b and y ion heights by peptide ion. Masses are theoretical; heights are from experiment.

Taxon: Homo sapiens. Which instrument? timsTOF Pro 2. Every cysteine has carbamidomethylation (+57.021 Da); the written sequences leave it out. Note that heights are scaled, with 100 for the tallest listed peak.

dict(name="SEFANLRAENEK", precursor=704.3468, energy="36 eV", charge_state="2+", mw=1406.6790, peak_list={364.150: (73, "b3"), 390.198: (65, "y3"), 519.241: (65, "y4"), 549.230: (100, "b5"), 590.278: (98, "y5"), 746.379: (32, "y6"), 818.416: (93, "b7"), 859.463: (82, "y7"), 973.506: (45, "y8"), 1018.495: (55, "b9"), 1044.543: (24, "y9"), 1132.538: (75, "b10"), 1191.612: (66, "y10")})

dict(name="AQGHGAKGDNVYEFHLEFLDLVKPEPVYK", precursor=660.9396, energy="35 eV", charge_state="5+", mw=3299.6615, peak_list={310.176: (54, "y2"), 366.700: (41, "y6(2+)"), 468.718: (53, "b10(2+)"), 480.282: (41, "y8(2+)"), 506.297: (58, "y4"), 518.252: (61, "b11(2+)"), 536.824: (35, "y9(2+)"), 594.337: (33, "y10(2+)"), 635.340: (21, "y5"), 650.337: (33, "b7"), 650.879: (39, "y11(2+)"), 664.305: (29, "b13(2+)"), 724.413: (25, "y12(2+)"), 732.393: (100, "y6"), 737.839: (41, "b14(2+)"), 788.935: (27, "y13(2+)"), 806.369: (16, "b15(2+)"), 822.385: (31, "b9"), 845.477: (36, "y14(2+)"), 860.488: (56, "y7"), 862.911: (49, "b16(2+)"), 914.006: (33, "y15(2+)"), 927.432: (26, "b17(2+)"), 936.428: (28, "b10"), 959.556: (28, "y8"), 1000.966: (43, "b18(2+)"), 1035.497: (40, "b11"), 1057.508: (19, "b19(2+)"), 1072.640: (16, "y9"), 1115.022: (30, "b20(2+)"), 1171.564: (29, "b21(2+)"), 1187.667: (5, "y10"), 1221.098: (18, "b22(2+)"), 1285.145: (50, "b23(2+)"), 1327.603: (32, "b13"), 1474.671: (30, "b14")})

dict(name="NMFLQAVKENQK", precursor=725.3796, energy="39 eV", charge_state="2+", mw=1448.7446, peak_list={389.214: (46, "y3"), 393.159: (54, "b3"), 506.243: (41, "b4"), 518.257: (80, "y4"), 634.302: (100, "b5"), 646.352: (40, "y5"), 745.420: (67, "y6"), 816.457: (39, "y7"), 944.516: (8, "y8"), 1057.600: (58, "y9"), 1061.545: (30, "b9"), 1175.588: (41, "b10"), 1204.668: (57, "y10")})

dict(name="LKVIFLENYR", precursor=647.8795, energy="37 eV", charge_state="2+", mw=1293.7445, peak_list={242.186: (54, "b2"), 341.255: (36, "b3"), 452.225: (31, "y3"), 454.339: (38, "b4"), 581.268: (84, "y4"), 601.407: (31, "b5"), 694.352: (67, "y5"), 714.491: (4, "b6"), 841.420: (100, "y6"), 954.504: (73, "y7"), 1053.573: (69, "y8"), 1181.668: (47, "y9")})

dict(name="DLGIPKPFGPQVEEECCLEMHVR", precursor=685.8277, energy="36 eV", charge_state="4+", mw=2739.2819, peak_list={229.118: (100, "b2"), 286.140: (46, "b3"), 411.246: (34, "y3"), 472.726: (51, "y7(2+)"), 542.287: (45, "y4"), 552.741: (33, "y8(2+)"), 617.262: (24, "y9(2+)"), 671.329: (31, "y5"), 746.305: (93, "y11(2+)"), 784.413: (29, "y6"), 925.514: (38, "b9"), 936.906: (55, "y15(2+)"), 944.444: (29, "y7"), 1010.440: (54, "y16(2+)"), 1022.567: (17, "b10"), 1035.487: (6, "b18(2+)"), 1058.966: (37, "y17(2+)"), 1104.475: (44, "y8"), 1123.014: (30, "y18(2+)"), 1150.625: (19, "b11"), 1233.517: (35, "y9"), 1362.560: (41, "y10"), 1378.737: (16, "b13"), 1491.603: (22, "y11")})

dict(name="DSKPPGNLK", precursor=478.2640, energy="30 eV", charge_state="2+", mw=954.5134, peak_list={331.161: (45, "b3"), 431.261: (41, "y4"), 528.314: (100, "y5"), 582.288: (53, "b6"), 625.367: (89, "y6"), 696.331: (61, "b7")})

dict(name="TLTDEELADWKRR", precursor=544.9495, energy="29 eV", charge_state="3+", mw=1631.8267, peak_list={215.139: (5, "b2"), 316.187: (2, "b3"), 323.201: (9, "y4(2+)"), 431.214: (6, "b4"), 472.775: (7, "y7(2+)"), 537.296: (5, "y8(2+)"), 601.817: (28, "y9(2+)"), 645.394: (14, "y4"), 659.331: (27, "y10(2+)"), 689.299: (2, "b6"), 709.855: (100, "y11(2+)"), 760.421: (7, "y5"), 766.397: (19, "y12(2+)"), 944.542: (3, "y7"), 1317.655: (3, "y10")})

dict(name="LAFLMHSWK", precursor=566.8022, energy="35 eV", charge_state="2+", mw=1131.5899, peak_list={332.197: (57, "b3"), 333.192: (50, "y2"), 420.224: (52, "y3"), 557.283: (38, "y4"), 688.324: (54, "y5"), 713.380: (23, "b6"), 801.408: (100, "y6"), 948.476: (61, "y7"), 1019.513: (32, "y8")})

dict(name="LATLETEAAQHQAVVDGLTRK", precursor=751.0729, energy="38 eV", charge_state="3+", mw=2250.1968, peak_list={259.176: (100, "y4(2+)"), 286.176: (69, "b3"), 528.303: (50, "b5"), 574.367: (90, "y5"), 612.346: (76, "y11(2+)"), 647.325: (67, "b12(2+)"), 676.376: (25, "y12(2+)"), 689.394: (44, "y6"), 711.894: (18, "y13(2+)"), 747.413: (55, "y14(2+)"), 788.462: (51, "y7"), 811.934: (93, "y15(2+)"), 829.430: (33, "b8"), 862.458: (66, "y16(2+)"), 887.531: (35, "y8"), 926.979: (64, "y17(2+)"), 958.568: (40, "y9"), 983.521: (63, "y18(2+)"), 1034.045: (90, "y19(2+)"), 1069.564: (79, "y20(2+)"), 1086.627: (58, "y10"), 1165.585: (38, "b11"), 1223.686: (39, "y11"), 1562.817: (26, "b15")})

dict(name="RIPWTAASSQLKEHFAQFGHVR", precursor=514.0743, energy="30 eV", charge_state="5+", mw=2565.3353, peak_list={270.192: (63, "b2"), 274.187: (90, "y2"), 308.172: (75, "y5(2+)"), 327.690: (81, "b5(2+)"), 411.246: (74, "y3"), 468.268: (74, "y4"), 549.783: (76, "y9(2+)"), 553.325: (57, "b4"), 614.305: (100, "y10(2+)"), 615.336: (56, "y5"), 654.372: (55, "b5"), 678.352: (94, "y11(2+)"), 725.409: (70, "b6"), 734.894: (94, "y12(2+)"), 734.899: (50, "b13(2+)"), 743.395: (82, "y6"), 796.446: (38, "b7"), 798.923: (71, "y13(2+)"), 814.432: (47, "y7"), 885.955: (26, "y15(2+)"), 921.474: (43, "y16(2+)"), 961.500: (55, "y8"), 1098.559: (7, "y9"), 1098.569: (34, "b10"), 1100.556: (46, "y19(2+)"), 1227.602: (47, "y10"), 1355.697: (34, "y11")})

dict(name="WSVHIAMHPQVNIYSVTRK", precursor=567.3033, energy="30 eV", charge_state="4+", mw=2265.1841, peak_list={274.119: (11, "b2"), 295.685: (20, "y5(2+)"), 373.187: (9, "b3"), 377.216: (14, "y6(2+)"), 404.262: (25, "y3"), 433.758: (16, "y7(2+)"), 481.737: (13, "b8(2+)"), 490.780: (23, "y8(2+)"), 503.330: (30, "y4"), 510.246: (22, "b4"), 530.263: (12, "b9(2+)"), 540.314: (20, "y9(2+)"), 590.362: (100, "y5"), 594.293: (28, "b10(2+)"), 604.343: (11, "y10(2+)"), 623.330: (13, "b5"), 643.827: (27, "b11(2+)"), 652.870: (15, "y11(2+)"), 694.367: (19, "b6"), 700.848: (66, "b12(2+)"), 721.399: (10, "y12(2+)"), 753.425: (46, "y6"), 757.390: (50, "b13(2+)"), 822.438: (16, "y14(2+)"), 825.408: (6, "b7"), 838.922: (13, "b14(2+)"), 866.509: (15, "y7"), 878.980: (11, "y15(2+)"), 962.466: (10, "b8"), 980.552: (20, "y8"), 1059.519: (8, "b9"), 1079.621: (19, "y9"), 1207.679: (4, "y10"), 1304.732: (9, "y11"), 1400.689: (11, "b12")})

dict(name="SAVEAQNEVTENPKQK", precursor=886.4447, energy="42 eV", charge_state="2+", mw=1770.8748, peak_list={387.187: (29, "b4"), 458.225: (38, "b5"), 500.319: (43, "y4"), 586.283: (30, "b6"), 614.362: (100, "y5"), 700.326: (24, "b7"), 743.405: (4, "y6"), 829.369: (16, "b8"), 844.452: (40, "y7"), 928.437: (23, "b9"), 943.521: (24, "y8"), 1029.485: (25, "b10"), 1072.563: (19, "y9"), 1186.606: (37, "y10"), 1369.623: (27, "b13"), 1385.702: (16, "y12")})